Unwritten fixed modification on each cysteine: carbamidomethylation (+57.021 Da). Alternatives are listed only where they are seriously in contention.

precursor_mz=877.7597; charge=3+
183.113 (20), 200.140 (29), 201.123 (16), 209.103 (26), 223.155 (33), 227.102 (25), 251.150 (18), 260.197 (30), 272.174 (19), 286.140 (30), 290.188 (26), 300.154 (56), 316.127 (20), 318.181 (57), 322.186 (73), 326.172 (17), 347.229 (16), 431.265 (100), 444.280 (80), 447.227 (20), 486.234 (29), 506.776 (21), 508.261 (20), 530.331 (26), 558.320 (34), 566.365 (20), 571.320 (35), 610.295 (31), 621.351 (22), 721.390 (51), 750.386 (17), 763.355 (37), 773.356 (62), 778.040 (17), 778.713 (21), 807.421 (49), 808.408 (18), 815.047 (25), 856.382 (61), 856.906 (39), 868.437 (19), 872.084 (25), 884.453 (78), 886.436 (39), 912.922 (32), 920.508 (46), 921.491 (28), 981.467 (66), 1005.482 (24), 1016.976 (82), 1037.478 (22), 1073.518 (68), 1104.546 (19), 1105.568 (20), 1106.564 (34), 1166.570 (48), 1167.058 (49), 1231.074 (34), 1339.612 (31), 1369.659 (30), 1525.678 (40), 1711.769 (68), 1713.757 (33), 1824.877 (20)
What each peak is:
183.113	int SL-18
201.123	int SL
209.103	int AH
223.155	int HI-28
251.150	int HI
260.197	y2
300.154	b3
316.127	int EW
322.186	int LAH
347.229	y3
444.280	y4
486.234	b4
506.776	y8(2+)
558.320	y5
721.390	y6
763.355	y12(2+)
778.040	y18(3+)
807.421	b7
856.382	y13(2+)
872.084	prec-17(3+)
884.453	y7
912.922	y14(2+)
920.508	b8
981.467	y15(2+)
1016.976	y16(2+)
1037.478	b16(2+)
1073.518	y17(2+)
1106.564	b9
1166.570	y18(2+)
1231.074	y19(2+)
1339.612	y11
1525.678	y12
1711.769	y13
1824.877	y14
Ranking: {"GLEWLAHIWWN[-17.0265]DDKYYNPSLK": "70%", "none of these": "30%"}

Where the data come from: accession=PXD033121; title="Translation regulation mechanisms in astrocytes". The sample comes from Mus musculus. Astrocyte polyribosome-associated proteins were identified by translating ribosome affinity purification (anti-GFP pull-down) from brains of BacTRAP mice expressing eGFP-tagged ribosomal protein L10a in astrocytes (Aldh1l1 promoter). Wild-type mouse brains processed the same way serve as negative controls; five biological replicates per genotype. Digestion protease: trypsin. Instrument: Q Exactive HF, HCD.